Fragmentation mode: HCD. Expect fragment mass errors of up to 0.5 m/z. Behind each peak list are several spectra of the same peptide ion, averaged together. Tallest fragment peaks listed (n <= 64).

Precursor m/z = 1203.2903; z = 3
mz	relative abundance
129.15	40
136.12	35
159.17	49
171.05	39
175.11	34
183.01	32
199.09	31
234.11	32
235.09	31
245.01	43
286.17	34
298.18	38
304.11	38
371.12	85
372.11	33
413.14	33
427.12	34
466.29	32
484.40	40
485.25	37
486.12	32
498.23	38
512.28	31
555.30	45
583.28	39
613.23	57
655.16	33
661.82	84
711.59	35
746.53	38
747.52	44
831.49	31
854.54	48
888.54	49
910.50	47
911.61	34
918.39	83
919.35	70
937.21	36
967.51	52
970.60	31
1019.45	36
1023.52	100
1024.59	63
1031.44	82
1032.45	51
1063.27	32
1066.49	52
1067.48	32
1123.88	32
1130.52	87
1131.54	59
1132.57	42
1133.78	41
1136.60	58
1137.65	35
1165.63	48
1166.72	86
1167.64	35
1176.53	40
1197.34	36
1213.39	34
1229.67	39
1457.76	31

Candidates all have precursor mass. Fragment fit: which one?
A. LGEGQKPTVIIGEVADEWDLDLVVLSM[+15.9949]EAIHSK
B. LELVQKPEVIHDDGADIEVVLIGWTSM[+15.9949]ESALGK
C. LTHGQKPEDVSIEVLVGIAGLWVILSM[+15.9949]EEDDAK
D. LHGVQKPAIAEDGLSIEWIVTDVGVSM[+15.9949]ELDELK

Select A (LGEGQKPTVIIGEVADEWDLDLVVLSM[+15.9949]EAIHSK).

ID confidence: 99%
Peak assignments: {"y2+": 234.11, "y3+": 371.12, "y5+": 555.30, "y7+": 831.49, "y8+": 918.39, "y9+": 1031.44, "y10+": 1130.52, "y11+": 1229.67, "y13+": 1457.76, "b2+": 171.05, "b6+": 613.23, "b9+": 910.50, "b10+": 1023.52, "b10++": 512.28, "b11+": 1136.60, "b13++": 661.82, "b14++": 711.59, "b19++": 1019.45, "precursor-H2O+++": 1197.34, "W immonium": 159.17, "b9+ 13C": 911.61, "b10+ 13C": 1024.59, "y9+ 13C": 1032.45, "y10+ 13C": 1131.54, "b11+ 13C": 1137.65}